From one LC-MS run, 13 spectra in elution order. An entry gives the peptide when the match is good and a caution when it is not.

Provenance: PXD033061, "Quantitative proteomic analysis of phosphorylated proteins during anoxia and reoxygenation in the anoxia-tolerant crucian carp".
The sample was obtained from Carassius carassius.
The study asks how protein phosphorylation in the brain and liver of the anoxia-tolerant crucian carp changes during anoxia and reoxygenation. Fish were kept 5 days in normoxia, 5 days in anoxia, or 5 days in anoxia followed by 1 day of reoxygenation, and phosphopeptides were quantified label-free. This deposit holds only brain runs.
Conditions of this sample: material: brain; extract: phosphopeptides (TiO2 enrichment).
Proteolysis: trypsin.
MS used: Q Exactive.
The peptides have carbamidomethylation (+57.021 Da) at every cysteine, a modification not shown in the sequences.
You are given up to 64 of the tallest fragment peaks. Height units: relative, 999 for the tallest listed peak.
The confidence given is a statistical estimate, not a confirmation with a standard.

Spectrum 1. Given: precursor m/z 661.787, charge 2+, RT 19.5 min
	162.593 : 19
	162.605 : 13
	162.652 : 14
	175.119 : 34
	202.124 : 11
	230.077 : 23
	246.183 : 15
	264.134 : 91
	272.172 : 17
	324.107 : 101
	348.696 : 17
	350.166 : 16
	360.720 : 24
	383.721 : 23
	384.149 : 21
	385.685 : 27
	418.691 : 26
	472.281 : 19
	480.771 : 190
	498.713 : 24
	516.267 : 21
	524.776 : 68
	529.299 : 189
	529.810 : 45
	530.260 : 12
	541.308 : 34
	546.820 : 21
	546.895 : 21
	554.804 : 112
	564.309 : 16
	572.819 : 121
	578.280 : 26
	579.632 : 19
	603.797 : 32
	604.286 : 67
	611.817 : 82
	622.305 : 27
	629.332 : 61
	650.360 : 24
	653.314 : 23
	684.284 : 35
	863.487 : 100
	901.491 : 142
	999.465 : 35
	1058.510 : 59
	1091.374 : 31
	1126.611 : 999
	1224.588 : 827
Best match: RS(ph)PPPS(ph)PTAPR [85%]
Chemical formula: C50H85N17O21P2 | Order taken from the database: R1-S2, P3-S6, P7-A9
Fragment matches:
175.12	y(1)
272.17	y(2)
541.31	y(5)
999.47	y(9)
324.11	b(2)
901.49	y(9)-H3PO4
684.28	b(6)-H3PO4

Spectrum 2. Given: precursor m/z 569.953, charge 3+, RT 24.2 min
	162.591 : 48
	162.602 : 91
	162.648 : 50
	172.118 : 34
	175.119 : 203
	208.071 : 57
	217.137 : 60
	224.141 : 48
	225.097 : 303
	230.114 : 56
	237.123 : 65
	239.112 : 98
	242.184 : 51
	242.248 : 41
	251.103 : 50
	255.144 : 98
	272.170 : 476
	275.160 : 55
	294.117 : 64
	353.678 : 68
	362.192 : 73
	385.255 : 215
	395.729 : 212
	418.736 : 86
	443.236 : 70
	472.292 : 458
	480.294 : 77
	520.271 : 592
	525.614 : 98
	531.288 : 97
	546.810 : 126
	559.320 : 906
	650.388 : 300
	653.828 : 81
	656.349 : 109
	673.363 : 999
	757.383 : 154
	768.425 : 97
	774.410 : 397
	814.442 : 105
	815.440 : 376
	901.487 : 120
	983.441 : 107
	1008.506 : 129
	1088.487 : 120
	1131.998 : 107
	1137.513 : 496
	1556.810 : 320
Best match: KLTHS(ph)SSLTNSSIPR [65%]; KLTHSS(ph)SLTNSSIPR [20%]; KLTHSSS(ph)LTNSSIPR [10%]
Same sequence; the site is what is uncertain.
Fragment matches for the leading candidate:
175.12	y(1)
272.17	y(2)
385.26	y(3)
472.29	y(4)
559.32	y(5)
673.36	y(6)
774.41	y(7)
531.29	y(10)(2+)
242.18	b(2)
172.12	b(3)(2+)
480.29	b(4)
255.14	y(2)-NH3
757.38	y(7)-NH3
275.16	b(5)-H3PO4(2+)
362.19	b(7)-H3PO4(2+)
418.74	b(8)-H3PO4(2+)
239.11	internal TH

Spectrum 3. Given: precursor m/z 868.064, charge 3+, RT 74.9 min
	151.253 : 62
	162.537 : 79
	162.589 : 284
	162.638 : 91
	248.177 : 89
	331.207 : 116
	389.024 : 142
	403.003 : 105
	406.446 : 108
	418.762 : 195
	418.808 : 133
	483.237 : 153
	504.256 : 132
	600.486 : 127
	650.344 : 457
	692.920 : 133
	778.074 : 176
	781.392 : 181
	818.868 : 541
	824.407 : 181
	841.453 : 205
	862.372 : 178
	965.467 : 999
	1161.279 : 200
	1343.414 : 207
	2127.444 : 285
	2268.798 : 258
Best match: SIRQEINS(ph)PTSTENPSSFTDGVR [45%]
Fragment matches:
331.21	y(3)
781.39	y(7)
965.47	y(9)
483.24	y(9)(2+)
841.45	b(7)

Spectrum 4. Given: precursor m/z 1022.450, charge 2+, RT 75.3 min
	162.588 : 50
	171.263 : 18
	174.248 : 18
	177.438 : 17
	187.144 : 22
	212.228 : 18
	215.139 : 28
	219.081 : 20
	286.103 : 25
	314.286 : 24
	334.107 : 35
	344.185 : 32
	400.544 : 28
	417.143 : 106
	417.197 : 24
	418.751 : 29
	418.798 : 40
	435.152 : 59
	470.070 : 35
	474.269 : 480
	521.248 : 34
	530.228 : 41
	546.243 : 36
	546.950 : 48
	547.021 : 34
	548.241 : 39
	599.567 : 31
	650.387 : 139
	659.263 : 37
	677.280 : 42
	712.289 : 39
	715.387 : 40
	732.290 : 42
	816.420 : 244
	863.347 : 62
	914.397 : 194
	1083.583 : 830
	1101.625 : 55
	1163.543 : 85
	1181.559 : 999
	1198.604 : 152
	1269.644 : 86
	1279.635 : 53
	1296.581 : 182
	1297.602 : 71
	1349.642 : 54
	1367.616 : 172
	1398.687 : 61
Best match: MSDTLEADPAVTTGT(ph)PTTR [65%]; MSDTLEADPAVTT(ph)GTPTTR [20%]; MSDTLEADPAVT(ph)TGTPTTR [15%]
Same sequence; the site is what is uncertain.
Fragment matches for the leading candidate:
474.27	y(4)
712.29	y(6)
914.40	y(8)
1181.56	y(11)
1296.58	y(12)
1367.62	y(13)
219.08	b(2)
334.11	b(3)
435.15	b(4)
548.24	b(5)
677.28	b(6)
863.35	b(8)
715.39	y(7)-H3PO4
816.42	y(8)-H3PO4
1083.58	y(11)-H3PO4
1163.54	y(11)-H2O
1198.60	y(12)-H3PO4
1269.64	y(13)-H3PO4
1398.69	y(14)-H3PO4
417.14	b(4)-H2O
530.23	b(5)-H2O
659.26	b(6)-H2O
187.14	internal TL-CO
215.14	internal TL
417.20	internal SDTL

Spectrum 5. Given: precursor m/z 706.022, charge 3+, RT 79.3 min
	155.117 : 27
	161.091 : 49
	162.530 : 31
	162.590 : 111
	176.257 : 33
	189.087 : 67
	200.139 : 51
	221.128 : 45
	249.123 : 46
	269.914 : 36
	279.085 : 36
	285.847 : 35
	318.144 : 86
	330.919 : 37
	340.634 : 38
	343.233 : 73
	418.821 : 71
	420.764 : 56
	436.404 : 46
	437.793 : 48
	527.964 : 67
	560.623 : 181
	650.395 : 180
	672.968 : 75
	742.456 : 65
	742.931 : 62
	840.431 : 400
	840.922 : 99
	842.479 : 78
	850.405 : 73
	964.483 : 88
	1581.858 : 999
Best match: STFTPPALSAKS(ph)PLKS(ph)PVK [50%]; STFTPPALS(ph)AKSPLKS(ph)PVK [5%]
Same sequence; the site is what is uncertain.
Fragment matches for the leading candidate:
343.23	y(3)
840.43	y(15)(2+)
964.48	y(17)(2+)
189.09	b(2)
1581.86	y(15)-H3PO4
318.14	b(3)-H2O
161.09	a(2)
200.14	internal AK
221.13	internal TF-CO
249.12	internal TF

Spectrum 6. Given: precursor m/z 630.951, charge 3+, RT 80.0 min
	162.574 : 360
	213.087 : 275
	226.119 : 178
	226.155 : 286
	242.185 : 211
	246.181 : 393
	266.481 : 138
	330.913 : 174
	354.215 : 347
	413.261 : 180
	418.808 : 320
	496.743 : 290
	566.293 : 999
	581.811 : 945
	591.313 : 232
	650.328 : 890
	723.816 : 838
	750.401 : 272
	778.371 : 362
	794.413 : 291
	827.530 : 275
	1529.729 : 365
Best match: KPQPDPDDS(ph)DEDLLKV [90%]
Chemical formula: C77H124N19O34P | Order taken from the database: K1-P2, P4-D5, P6-D7, D8-L14, K15-V16
Fragment matches:
246.18	y(2)
226.16	b(2)
354.22	b(3)
566.29	b(5)
778.37	b(7)

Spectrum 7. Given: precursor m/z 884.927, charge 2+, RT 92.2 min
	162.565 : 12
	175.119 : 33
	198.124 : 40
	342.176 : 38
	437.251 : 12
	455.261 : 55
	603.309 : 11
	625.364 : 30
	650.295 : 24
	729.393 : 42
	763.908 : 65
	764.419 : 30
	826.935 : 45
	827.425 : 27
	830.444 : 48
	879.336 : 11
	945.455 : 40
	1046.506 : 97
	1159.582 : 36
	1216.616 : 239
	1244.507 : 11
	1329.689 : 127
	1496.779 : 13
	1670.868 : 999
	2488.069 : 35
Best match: SGS(ph)KLGLTDVQAELDR [80%]; S(ph)GSKLGLTDVQAELDR [15%]
Same sequence; the site is what is uncertain.
Fragment matches for the leading candidate:
175.12	y(1)
603.31	y(5)
830.44	y(7)
945.46	y(8)
1046.51	y(9)
1159.58	y(10)
1216.62	y(11)
1329.69	y(12)
729.39	y(13)(2+)
763.91	y(14)-H3PO4(2+)
342.18	b(4)-H3PO4
455.26	b(5)-H3PO4
625.36	b(7)-H3PO4
1496.78	b(15)-H3PO4

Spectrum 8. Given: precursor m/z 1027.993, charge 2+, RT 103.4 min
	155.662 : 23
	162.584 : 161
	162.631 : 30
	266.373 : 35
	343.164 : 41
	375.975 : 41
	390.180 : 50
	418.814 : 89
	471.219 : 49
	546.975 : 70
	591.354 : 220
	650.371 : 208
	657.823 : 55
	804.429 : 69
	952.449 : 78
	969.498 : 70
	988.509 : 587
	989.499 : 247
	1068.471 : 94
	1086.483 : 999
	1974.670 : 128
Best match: VDQQGNTLLPSSGS(ph)PTFVK [65%]; VDQQGNTLLPSS(ph)GSPTFVK [20%]
Same sequence; the site is what is uncertain.
Fragment matches for the leading candidate:
591.35	y(5)
1086.48	y(10)
343.16	b(3)
471.22	b(4)
969.50	b(9)
804.43	y(8)-H3PO4
988.51	y(10)-H3PO4
1068.47	y(10)-H2O

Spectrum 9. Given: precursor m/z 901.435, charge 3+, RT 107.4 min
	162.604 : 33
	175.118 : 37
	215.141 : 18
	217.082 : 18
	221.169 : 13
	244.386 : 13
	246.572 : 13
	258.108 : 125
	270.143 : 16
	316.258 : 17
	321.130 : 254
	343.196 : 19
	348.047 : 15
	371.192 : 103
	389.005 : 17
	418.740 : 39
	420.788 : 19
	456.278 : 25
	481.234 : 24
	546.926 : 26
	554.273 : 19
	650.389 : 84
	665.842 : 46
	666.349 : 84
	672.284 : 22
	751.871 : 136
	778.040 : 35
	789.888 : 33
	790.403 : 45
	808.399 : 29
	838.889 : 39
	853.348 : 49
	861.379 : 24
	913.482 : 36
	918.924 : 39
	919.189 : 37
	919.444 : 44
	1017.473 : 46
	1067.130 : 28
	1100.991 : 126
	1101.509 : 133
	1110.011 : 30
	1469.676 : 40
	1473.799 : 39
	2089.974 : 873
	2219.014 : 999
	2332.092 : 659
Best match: GAELLEGNDGMLGDNFRPTQPLSDR [90%]
Chemical formula: C113H180N34O41S | Order taken from the database: G1-E3, G7-L12, G13-D14, N15-R17, P18-D24
Fragment matches:
175.12	y(1)
913.48	y(8)
665.84	y(11)(2+)
751.87	y(13)(2+)
2089.97	y(19)
2219.01	y(20)
1110.01	y(20)(2+)
2332.09	y(21)
258.11	b(3)
371.19	b(4)
1101.51	y(20)-NH3(2+)
343.20	a(4)

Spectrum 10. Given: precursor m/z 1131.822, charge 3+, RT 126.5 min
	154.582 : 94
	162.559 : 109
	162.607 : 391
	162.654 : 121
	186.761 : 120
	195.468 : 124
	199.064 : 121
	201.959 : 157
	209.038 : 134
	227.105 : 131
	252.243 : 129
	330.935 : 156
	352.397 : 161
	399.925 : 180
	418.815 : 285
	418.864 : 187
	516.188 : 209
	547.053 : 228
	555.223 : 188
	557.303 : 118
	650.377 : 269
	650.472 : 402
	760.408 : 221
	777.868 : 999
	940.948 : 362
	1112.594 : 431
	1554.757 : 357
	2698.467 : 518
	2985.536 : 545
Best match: DAEEALDSFET(ph)PEPEVPDDDPALAGDGDLKR [45%]; DAEEALDS(ph)FETPEPEVPDDDPALAGDGDLKR [15%]
Same sequence; the site is what is uncertain.
Fragment matches for the leading candidate:
1112.59	y(11)
1554.76	y(15)
777.87	y(15)(2+)
516.19	b(5)

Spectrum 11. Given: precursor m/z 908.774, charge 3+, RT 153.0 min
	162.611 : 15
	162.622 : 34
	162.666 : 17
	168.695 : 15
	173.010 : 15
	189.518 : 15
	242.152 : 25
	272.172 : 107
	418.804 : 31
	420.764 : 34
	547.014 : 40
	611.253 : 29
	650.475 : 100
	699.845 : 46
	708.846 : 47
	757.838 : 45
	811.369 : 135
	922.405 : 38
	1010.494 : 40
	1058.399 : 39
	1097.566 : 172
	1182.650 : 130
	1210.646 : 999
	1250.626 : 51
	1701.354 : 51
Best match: LPEFRPEEVLPS(ph)PTLQSLATS(ph)PR [80%]; LPEFRPEEVLPS(ph)PTLQSLAT(ph)SPR [5%]
Same sequence; the site is what is uncertain.
Fragment matches for the leading candidate:
272.17	y(2)
611.25	y(5)
811.37	y(7)
1250.63	y(11)
757.84	y(13)(2+)
1097.57	b(9)
1210.65	b(10)
922.41	y(8)-NH3
708.85	y(13)-H3PO4(2+)
1182.65	a(10)
242.15	internal LQ

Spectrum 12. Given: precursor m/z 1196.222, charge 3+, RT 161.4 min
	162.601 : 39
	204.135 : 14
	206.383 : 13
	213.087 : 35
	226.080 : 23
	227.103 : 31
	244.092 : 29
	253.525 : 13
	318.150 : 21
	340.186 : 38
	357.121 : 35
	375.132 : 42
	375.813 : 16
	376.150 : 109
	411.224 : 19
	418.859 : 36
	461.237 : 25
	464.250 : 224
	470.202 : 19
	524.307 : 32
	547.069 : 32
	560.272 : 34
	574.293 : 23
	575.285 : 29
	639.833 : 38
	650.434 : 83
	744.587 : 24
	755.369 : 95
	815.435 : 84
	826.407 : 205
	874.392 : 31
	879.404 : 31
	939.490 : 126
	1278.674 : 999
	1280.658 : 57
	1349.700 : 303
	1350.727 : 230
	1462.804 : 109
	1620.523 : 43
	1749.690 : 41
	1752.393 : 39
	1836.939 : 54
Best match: ENMVEGITTKTFCGT(ph)PDYIAPEIIAYQPYGK [55%]; ENMVEGITT(ph)KTFCGTPDYIAPEIIAYQPYGK [15%]; ENMVEGITTKT(ph)FCGTPDYIAPEIIAYQPYGK [10%]
Same sequence; the site is what is uncertain.
Fragment matches for the leading candidate:
204.14	y(2)
464.25	y(4)
755.37	y(6)
826.41	y(7)
939.49	y(8)
1278.67	y(11)
639.83	y(11)(2+)
1349.70	y(12)
1462.80	y(13)
244.09	b(2)
375.13	b(3)
874.39	b(8)
1749.69	b(15)
575.29	y(5)-NH3
226.08	b(2)-H2O
357.12	b(3)-H2O
213.09	internal PD
227.10	internal PE
340.19	internal PEI
376.15	internal PDY
411.22	internal IAPE
524.31	internal PEIIA
560.27	internal PDYIA

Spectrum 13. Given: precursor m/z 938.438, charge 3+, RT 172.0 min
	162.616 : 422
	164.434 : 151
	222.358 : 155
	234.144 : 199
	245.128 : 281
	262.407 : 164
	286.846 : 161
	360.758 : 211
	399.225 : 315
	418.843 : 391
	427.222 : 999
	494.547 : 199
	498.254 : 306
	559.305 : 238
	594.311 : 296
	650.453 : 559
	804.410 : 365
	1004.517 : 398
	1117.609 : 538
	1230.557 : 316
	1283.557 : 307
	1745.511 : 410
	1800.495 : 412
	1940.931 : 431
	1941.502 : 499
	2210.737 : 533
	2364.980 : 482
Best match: (pyro)-QTTLADAEQSSVES(ph)SVISLLQEAESK [20%]; (pyro)-QTTLADAEQSS(ph)VESSVISLLQEAESK [15%]; (pyro)-QTTLADAEQS(ph)SVESSVISLLQEAESK [15%]; (pyro)-QTTLADAEQSSVESS(ph)VISLLQEAESK [10%]
Same sequence; the site is what is uncertain.
Fragment matches for the leading candidate:
234.14	y(2)
804.41	y(7)
1004.52	y(9)
1117.61	y(10)
559.31	y(10)(2+)
427.22	b(4)
498.25	b(5)
399.23	a(4)